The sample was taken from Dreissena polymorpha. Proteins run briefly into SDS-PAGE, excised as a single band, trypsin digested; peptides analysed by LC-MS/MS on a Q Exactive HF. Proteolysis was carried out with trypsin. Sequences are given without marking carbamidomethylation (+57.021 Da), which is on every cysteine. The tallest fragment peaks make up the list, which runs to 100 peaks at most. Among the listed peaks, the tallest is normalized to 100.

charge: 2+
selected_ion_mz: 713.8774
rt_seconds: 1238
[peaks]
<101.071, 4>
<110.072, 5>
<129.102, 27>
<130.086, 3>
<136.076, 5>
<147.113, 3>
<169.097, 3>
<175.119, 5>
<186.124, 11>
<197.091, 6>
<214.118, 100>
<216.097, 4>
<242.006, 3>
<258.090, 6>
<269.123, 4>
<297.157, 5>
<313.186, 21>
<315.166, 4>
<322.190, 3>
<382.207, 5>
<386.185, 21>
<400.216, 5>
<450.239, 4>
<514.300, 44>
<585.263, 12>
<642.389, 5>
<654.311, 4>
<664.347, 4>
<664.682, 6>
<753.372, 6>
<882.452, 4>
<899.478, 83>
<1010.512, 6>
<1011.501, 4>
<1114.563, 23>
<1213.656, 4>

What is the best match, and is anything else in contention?
VNVSQPCKPGNVK, 0.99

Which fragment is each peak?
ion	m/z
y1	147.113
y5	514.300
y6	642.389
y8	899.478
y8++	450.239
y10	1114.563
y11	1213.656
y12++	664.347
b2	214.118
b3	313.186
b4	400.216
b9	1010.512
y1-H2O	129.102
y1-NH3	130.086
y8-NH3	882.452
b2-NH3	197.091
b4-H2O	382.207
a2	186.124
int SQ	216.097
int PC	258.090
int PGN	269.123
int VSQ-H2O	297.157
int VSQ	315.166
int PCK	386.185
imm Q	101.071